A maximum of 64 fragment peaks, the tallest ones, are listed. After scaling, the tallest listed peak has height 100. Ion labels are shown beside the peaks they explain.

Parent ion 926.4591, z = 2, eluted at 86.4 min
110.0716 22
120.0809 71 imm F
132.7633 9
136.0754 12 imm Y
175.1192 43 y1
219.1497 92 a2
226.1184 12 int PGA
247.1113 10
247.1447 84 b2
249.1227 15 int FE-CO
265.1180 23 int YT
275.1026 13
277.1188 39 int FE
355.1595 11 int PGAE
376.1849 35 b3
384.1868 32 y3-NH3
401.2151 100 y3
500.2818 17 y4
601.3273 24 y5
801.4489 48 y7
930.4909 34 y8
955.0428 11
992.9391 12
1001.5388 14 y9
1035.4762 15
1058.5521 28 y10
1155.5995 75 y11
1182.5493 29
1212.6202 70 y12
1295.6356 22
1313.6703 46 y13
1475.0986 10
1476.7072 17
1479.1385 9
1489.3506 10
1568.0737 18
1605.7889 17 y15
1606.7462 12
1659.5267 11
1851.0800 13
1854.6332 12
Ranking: {"VFEYTGPGAESLTVPER": 0.99}
Modified residues: none
Formula: C83H126N20O28
Precursor mass error: -0.8 ppm
Intensity explained: 79%
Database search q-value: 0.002

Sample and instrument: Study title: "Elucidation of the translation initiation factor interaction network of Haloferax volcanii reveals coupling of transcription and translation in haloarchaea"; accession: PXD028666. The material is from Haloferax volcanii. Sample conditions: material: cytoplasmic extract, nickel affinity eluate; extract: His6-tag co-affinity isolation, tryptic digest. The sample was digested using trypsin. Instrument used: LTQ Orbitrap Velos. Fragmentation used: HCD.